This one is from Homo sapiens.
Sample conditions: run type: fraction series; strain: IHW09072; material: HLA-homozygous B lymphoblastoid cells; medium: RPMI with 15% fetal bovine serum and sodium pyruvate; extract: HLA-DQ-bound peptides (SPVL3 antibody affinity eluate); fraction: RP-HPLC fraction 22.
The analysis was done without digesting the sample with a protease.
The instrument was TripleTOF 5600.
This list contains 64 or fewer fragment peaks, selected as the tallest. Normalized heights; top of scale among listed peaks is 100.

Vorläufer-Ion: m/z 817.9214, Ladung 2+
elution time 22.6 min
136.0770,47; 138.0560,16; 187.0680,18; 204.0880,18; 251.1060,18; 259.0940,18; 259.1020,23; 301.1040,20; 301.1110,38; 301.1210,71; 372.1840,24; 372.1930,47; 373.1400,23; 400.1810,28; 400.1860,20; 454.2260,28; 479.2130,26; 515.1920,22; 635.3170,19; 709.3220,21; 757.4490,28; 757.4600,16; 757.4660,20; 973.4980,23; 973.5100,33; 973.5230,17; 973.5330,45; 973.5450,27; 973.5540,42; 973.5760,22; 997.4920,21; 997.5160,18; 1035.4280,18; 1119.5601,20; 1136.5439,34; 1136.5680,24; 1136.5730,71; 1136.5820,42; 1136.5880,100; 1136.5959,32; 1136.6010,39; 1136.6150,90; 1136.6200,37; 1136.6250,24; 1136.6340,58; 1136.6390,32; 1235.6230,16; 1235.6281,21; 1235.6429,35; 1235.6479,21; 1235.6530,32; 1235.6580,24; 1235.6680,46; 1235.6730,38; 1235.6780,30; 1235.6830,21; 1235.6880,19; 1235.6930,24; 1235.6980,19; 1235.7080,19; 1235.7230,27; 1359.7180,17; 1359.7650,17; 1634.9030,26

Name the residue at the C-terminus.
E, glutamate.

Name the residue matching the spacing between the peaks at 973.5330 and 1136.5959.
Observed 163.0629, residue mass 163.0633, matched to tyrosine (Y).

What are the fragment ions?
y6: 757.46
y8 +SE: 973.53
y9 +Y: 1136.60
y10 +V: 1235.67
b2 +GE: 187.07
b3 +N: 301.11
b4 +V: 400.18
b12: 1359.72
y2-NH3: 259.09
y9-NH3: 1119.56
a4: 372.18
imm Y: 136.08

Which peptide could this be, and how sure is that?
  GENVVYSEVRIIQE [confident, 99%]